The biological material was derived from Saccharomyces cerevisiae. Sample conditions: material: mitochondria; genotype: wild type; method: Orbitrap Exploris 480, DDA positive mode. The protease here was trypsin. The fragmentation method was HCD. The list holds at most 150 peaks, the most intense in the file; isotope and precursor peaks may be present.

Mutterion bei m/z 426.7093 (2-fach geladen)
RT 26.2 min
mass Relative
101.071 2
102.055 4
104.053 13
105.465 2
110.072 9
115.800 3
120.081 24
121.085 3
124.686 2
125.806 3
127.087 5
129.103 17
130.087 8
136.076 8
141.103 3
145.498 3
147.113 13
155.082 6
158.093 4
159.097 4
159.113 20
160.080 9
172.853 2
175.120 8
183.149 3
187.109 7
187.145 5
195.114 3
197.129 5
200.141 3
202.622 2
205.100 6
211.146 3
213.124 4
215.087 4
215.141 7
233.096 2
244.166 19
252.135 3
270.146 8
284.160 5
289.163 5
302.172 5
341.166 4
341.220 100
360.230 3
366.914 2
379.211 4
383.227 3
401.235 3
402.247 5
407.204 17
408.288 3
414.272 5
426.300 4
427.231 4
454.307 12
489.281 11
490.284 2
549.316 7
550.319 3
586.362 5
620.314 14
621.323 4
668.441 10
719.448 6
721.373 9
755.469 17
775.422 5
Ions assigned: Imm-M at 104.05, y1-NH3 at 158.09, y1 at 175.12, a2 at 205.10, b2-H2O at 215.09, b2 at 233.10, y3 at 289.16, y4 at 402.25, y5 at 489.28, y5 isotope at 490.28, y6 at 620.31, y6 isotope at 621.32, y7 at 721.37
Ranked matches:
- MTMSLGGR, probability 0.99
Modified residues: none
Molecular formula: C33H61N11O11S2
Monoisotopic mass: 851.3993 Da
Precursor error: +5.5 ppm
Matched intensity: 16%
Bond coverage: 6 of 7
Protein match: Mitochondrial inner membrane m-AAA protease component YTA12 (YTA12, P40341)
Protein positions: 665-672
Precursor neutral mass: 851.404 Da